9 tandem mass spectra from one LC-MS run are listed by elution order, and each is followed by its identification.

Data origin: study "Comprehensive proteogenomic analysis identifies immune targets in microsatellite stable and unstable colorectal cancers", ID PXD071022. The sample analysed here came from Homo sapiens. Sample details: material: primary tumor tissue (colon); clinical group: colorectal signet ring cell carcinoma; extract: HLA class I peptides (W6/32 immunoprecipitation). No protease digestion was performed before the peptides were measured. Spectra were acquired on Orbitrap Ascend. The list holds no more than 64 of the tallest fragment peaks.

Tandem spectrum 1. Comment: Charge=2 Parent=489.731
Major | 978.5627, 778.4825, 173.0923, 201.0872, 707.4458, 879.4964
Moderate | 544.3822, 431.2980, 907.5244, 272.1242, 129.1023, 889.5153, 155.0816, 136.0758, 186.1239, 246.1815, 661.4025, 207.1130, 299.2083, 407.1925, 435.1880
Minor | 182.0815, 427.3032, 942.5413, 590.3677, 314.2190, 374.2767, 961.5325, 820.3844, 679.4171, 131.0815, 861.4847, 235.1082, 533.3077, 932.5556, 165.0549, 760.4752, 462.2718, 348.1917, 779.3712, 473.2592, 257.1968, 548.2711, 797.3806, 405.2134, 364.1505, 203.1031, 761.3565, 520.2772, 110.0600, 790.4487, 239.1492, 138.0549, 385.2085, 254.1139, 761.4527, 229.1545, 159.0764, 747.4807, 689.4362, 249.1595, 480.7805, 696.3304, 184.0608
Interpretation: SAGIHETTY 0.85
Calculated mass: 977.4454 Da | Observed mass: 977.447 Da
Annotation: immonium Y at 136.0758 | y_1 at 182.0815 | y_7 at 820.3844 | a_2 at 131.0815 | b_8-H2O at 779.3712 | b_8 at 797.3806 | b_2 at 159.0764 | b_7 at 696.3304
Apparently also in the isolation window: AEAYLGKKV/2 at m/z 489.79, with b_2 at 201.0872 | y_2 at 246.1815 | b_3 at 272.1242 | y_3 at 374.2767 | y_4 at 431.2980 | b_4 at 435.1880 | y_5 at 544.3822 | b_5 at 548.2711 | y_6 at 707.4458 | y_7 at 778.4825 | b_8 at 861.4847 | y_8 at 907.5244

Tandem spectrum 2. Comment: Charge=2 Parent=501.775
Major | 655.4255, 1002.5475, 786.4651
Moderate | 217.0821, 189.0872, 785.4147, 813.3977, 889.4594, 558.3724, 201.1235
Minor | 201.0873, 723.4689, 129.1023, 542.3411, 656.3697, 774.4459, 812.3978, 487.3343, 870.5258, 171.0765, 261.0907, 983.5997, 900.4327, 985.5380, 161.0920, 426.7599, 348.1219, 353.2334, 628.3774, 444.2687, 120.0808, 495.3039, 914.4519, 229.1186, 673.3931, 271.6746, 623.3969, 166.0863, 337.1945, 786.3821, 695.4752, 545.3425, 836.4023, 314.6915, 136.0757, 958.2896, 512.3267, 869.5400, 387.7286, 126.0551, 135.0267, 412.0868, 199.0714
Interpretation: SEMPAAKRL 0.99
Calculated mass: 1001.5328 Da | Protein's organism: Homo sapiens | Observed mass: 1001.535 Da
Annotation: y_6 at 655.4255 | y_7 at 786.4651 | b_2 at 217.0821 | a_2 at 189.0872 | y_5 at 558.3724 | y_4 at 487.3343 | int(EM) at 261.0907 | b_3 at 348.1219 | b_2-H2O at 199.0714

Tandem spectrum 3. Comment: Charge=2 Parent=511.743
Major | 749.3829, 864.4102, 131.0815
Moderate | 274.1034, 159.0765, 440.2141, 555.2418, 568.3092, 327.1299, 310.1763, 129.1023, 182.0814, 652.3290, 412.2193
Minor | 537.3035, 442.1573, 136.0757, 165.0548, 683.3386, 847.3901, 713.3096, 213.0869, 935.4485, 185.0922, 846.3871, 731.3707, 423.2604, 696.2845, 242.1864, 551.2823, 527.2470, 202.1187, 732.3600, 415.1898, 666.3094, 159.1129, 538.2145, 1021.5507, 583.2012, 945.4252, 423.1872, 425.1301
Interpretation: SADPDNLKY 0.99
Calculated mass: 1021.4716 Da | Protein's organism: Homo sapiens | Observed mass: 1021.471 Da
Annotation: y_6 at 749.3829 | y_7 at 864.4102 | a_2 at 131.0815 | b_3 at 274.1034 | b_2 at 159.0765 | int(PDNL) at 440.2141 | int(PDNLK) at 568.3092 | int(PDN) at 327.1299 | y_2 at 310.1763 | y_1 at 182.0814 | y_5 at 652.3290 | y_4 at 537.3035 | int(DPDN) at 442.1573 | immonium Y at 136.0757 | y_7-NH3 at 847.3901 | b_7 at 713.3096 | int(DP) at 213.0869 | y_8 at 935.4485 | int(DP-CO) at 185.0922 | y_6-H2O at 731.3707 | y_3 at 423.2604 | b_7-NH3 at 696.2845 | int(LK) at 242.1864 | y_6-NH3 at 732.3600 | b_6-NH3 at 583.2012

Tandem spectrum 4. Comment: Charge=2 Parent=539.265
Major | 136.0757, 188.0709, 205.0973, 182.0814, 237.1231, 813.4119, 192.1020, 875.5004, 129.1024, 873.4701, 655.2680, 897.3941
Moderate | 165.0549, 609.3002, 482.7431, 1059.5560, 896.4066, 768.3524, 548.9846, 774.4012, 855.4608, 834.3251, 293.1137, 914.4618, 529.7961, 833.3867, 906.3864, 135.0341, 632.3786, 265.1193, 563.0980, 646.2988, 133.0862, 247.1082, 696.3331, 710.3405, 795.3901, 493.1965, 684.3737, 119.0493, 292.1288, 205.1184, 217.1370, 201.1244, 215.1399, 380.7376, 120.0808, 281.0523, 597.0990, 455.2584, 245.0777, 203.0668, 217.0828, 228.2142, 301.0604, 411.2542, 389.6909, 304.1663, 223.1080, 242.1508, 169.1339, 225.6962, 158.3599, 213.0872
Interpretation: YTETQHLSV 0.99
Calculated mass: 1076.5138 Da | Protein's organism: Homo sapiens | Observed mass: 1076.515 Da
Annotation: immonium Y at 136.0757 | a_2 at 237.1231 | y_7 at 813.4119 | y_8 at 914.4618 | b_2 at 265.1193 | b_2-H2O at 247.1082 | y_6 at 684.3737 | y_2 at 205.1184 | y_4 at 455.2584
Apparently also in the isolation window: SDDKTVKVW/2 at m/z 539.28, with b_2 at 203.0668 | y_1 at 205.0973 | y_2 at 304.1663 | y_5 at 632.3786 | b_7 at 774.4012 | b_8 at 873.4701 | y_7 at 875.5004

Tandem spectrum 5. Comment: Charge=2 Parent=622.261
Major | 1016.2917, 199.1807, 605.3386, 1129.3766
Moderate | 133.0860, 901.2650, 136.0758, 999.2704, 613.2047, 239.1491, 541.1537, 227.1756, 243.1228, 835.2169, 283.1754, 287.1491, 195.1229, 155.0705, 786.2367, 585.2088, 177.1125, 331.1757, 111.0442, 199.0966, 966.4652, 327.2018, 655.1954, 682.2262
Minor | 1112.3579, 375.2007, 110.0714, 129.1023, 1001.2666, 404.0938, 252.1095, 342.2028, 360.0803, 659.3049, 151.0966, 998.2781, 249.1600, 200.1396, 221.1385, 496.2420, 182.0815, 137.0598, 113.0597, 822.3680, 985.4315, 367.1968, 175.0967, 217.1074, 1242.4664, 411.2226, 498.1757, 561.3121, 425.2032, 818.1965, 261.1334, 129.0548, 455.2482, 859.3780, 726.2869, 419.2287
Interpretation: EEYYYAKDY 0.90
Calculated mass: 1242.5081 Da | Protein's organism: Homo sapiens | Observed mass: 1242.507 Da
Annotation: immonium Y at 136.0758 | y_5 at 659.3049 | y_4 at 496.2420 | y_1 at 182.0815 | y_6 at 822.3680 | y_7 at 985.4315 | y_3 at 425.2032

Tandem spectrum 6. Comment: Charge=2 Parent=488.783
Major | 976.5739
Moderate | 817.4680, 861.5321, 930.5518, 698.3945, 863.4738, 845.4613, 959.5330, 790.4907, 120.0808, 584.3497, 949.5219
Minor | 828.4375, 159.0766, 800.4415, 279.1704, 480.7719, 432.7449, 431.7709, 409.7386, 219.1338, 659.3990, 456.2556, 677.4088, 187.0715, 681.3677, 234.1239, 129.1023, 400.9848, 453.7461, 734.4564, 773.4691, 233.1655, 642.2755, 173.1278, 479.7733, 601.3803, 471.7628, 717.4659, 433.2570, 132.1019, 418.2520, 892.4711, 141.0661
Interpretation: DALRKNFL 0.99
Calculated mass: 975.5502 Da | Protein's organism: Homo sapiens | Observed mass: 975.551 Da
Annotation: a_7 at 817.4680 | y_7 at 861.5321 | b_6 at 698.3945 | b_7 at 845.4613 | y_6 at 790.4907 | immonium F at 120.0808 | b_5 at 584.3497 | b_7-NH3 at 828.4375 | a_2 at 159.0766 | y_2 at 279.1704 | b_4 at 456.2556 | y_5 at 677.4088 | b_2 at 187.0715 | b_6-NH3 at 681.3677 | y_6-NH3 at 773.4691 | parent-H2O^2 at 479.7733 | y_1 at 132.1019

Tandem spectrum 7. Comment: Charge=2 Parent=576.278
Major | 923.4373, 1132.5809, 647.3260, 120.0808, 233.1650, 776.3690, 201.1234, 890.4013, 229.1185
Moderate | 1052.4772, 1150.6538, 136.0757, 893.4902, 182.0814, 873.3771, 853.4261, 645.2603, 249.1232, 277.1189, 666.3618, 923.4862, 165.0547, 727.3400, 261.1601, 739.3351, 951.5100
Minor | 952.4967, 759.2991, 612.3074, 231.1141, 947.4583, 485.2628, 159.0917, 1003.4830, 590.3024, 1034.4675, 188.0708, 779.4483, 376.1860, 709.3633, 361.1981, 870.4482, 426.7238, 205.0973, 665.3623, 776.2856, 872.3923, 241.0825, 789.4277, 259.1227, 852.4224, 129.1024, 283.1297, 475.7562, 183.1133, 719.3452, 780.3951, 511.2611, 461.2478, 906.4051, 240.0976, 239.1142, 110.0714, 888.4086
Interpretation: VEFEGQTRW 0.99
Calculated mass: 1150.5407 Da | Protein's organism: Homo sapiens | Observed mass: 1150.541 Da
Annotation: y_7 at 923.4373 | y_5 at 647.3260 | immonium F at 120.0808 | y_6 at 776.3690 | a_2 at 201.1234 | b_2 at 229.1185 | y_8 at 1052.4772 | int(EF-CO) at 249.1232 | int(EF) at 277.1189 | b_8 at 947.4583 | immonium W at 159.0917 | y_4 at 590.3024 | y_8-H2O at 1034.4675 | b_3 at 376.1860 | y_2 at 361.1981 | y_1 at 205.0973 | y_7-NH3 at 906.4051

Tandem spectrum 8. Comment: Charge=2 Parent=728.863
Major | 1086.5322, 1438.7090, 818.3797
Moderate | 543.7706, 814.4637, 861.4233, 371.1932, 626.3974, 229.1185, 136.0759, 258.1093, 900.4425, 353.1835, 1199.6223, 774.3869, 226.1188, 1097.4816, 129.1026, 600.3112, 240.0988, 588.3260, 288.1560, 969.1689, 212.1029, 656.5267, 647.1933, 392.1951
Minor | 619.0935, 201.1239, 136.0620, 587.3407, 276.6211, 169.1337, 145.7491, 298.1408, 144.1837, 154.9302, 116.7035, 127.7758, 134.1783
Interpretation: QELPQSADVQRW 0.90
Calculated mass: 1455.7106 Da | Protein's organism: Homo sapiens | Observed mass: 1455.711 Da
Annotation: y_9 at 1086.5322 | y_9^2 at 543.7706 | y_7 at 861.4233 | b_3 at 371.1932 | b_2 at 258.1093 | b_3-H2O at 353.1835 | y_10 at 1199.6223 | y_6 at 774.3869 | int(PQ) at 226.1188 | y_10^2 at 600.3112 | b_2-H2O at 240.0988 | y_4 at 588.3260

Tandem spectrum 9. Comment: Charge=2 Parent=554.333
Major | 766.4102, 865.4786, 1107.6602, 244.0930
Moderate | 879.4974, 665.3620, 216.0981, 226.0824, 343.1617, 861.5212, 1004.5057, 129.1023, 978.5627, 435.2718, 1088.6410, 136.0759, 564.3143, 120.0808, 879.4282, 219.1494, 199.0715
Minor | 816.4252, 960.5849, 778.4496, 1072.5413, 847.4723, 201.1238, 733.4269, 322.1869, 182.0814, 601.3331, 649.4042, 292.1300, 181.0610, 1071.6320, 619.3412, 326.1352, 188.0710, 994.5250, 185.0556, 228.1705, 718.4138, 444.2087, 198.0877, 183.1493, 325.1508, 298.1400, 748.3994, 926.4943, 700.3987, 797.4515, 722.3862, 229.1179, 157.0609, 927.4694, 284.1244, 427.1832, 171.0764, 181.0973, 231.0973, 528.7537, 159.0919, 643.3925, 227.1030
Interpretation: FVKTKVWSL 0.90
Calculated mass: 1106.6488 Da | Protein's organism: Homo sapiens | Observed mass: 1106.651 Da
Annotation: parent at 1107.6602 | y_7 at 861.5212 | immonium F at 120.0808 | a_2 at 219.1494 | y_8 at 960.5849 | y_2-H2O at 201.1238 | y_6 at 733.4269 | immonium W at 159.0919
Apparently also in the isolation window: NEVTTEIRF/2 at m/z 554.79, with b_2 at 244.0930 | y_2 at 322.1869 | b_3 at 343.1617 | y_3 at 435.2718 | b_4 at 444.2087 | y_4 at 564.3143 | y_5 at 665.3620 | y_6 at 766.4102 | y_7 at 865.4786 | y_8 at 994.5250